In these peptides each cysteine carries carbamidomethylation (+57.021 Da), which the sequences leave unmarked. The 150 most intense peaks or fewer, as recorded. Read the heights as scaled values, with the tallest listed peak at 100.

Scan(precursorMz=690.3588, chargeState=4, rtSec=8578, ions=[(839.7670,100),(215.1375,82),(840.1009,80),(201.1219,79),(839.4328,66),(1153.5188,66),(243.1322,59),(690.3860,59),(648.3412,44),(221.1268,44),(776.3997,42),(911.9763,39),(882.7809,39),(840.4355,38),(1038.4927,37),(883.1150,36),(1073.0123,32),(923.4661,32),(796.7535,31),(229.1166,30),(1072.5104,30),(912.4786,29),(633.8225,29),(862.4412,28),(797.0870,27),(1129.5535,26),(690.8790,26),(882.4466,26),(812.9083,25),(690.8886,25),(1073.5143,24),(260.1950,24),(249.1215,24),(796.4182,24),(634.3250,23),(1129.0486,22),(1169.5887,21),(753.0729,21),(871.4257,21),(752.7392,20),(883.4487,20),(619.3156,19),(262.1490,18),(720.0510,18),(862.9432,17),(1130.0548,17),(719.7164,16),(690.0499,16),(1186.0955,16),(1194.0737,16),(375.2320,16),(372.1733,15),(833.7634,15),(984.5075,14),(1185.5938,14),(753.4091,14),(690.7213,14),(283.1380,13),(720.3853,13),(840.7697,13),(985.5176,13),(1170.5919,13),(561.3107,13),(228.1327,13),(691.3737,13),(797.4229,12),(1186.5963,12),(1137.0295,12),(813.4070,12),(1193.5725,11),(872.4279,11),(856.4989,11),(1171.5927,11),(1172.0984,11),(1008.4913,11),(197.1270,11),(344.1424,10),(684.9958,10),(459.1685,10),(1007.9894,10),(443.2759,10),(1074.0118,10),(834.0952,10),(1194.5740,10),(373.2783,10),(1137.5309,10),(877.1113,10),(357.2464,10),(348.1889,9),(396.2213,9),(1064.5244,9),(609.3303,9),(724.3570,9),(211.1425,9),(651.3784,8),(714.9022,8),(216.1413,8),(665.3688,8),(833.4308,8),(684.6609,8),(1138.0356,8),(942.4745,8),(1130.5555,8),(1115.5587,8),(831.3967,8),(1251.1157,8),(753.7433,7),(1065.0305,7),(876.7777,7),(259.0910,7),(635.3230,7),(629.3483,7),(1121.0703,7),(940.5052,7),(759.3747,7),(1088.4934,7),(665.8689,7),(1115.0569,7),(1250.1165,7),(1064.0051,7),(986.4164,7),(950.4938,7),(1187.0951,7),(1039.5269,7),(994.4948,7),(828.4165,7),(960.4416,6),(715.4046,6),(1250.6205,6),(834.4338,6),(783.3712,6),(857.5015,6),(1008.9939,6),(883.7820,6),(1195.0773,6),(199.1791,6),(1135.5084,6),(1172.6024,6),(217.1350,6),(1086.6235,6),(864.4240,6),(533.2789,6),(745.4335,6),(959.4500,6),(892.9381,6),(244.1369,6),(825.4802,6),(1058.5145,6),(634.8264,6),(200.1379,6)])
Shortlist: {"LEEMVSRLDQEVTEVDRNIELLK": "very likely"}
Chemical formula: C117H200N32O42S
Theoretical neutral mass: 2757.4219 Da
Precursor mass error: -5.7 ppm
Intensity explained: 43%
Bond coverage: 12 of 22
Taxon: Sparus aurata
Stretches of unproven order: S6-E11, T13-D16, R17-N18, L22-K23
Interpreted peaks:
- 215.14: a2
- 216.14: a2 isotope
- 243.13: b2
- 244.14: b2 isotope
- 260.20: y2
- 344.14: int EVD
- 372.17: b3
- 373.28: y3
- 443.28: y7++
- 665.37: y11++
- 665.87: y11++ isotope
- 714.90: y12++
- 715.40: y12++ isotope
- 719.72: y18+++
- 720.05: y18+++ isotope
- 720.39: y18+++ 2nd isotope
- 752.74: y19+++
- 753.07: y19+++ isotope
- 753.41: y19+++ 2nd isotope
- 753.74: y19+++ 3rd isotope
- 796.42: y20+++
- 796.75: y20+++ isotope
- 797.09: y20+++ 2nd isotope
- 797.42: y20+++ 3rd isotope
- 839.43: y21+++
- 839.77: y21+++ isotope
- 840.10: y21+++ 2nd isotope
- 840.44: y21+++ 3rd isotope
- 882.45: y22+++
- 882.78: y22+++ isotope
- 883.12: y22+++ 2nd isotope
- 883.45: y22+++ 3rd isotope
- 1064.01: b18-NH3++
- 1072.51: b18++
- 1073.01: b18++ isotope
- 1073.51: b18++ 2nd isotope
- 1074.01: b18++ 3rd isotope
- 1129.05: b19++
- 1129.55: b19++ isotope
- 1130.05: b19++ 2nd isotope
- 1130.56: b19++ 3rd isotope
- 1193.57: b20++
- 1194.07: b20++ isotope
- 1194.57: b20++ 2nd isotope
- 1195.08: b20++ 3rd isotope
- 1250.12: b21++
- 1250.62: b21++ isotope
- 1251.12: b21++ 2nd isotope

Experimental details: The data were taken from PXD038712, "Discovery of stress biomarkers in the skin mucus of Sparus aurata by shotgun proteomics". This sample is of Sparus aurata origin. Sample details: material: skin mucus; treatment: hypoxia. Digested with trypsin. Data were collected on Q Exactive.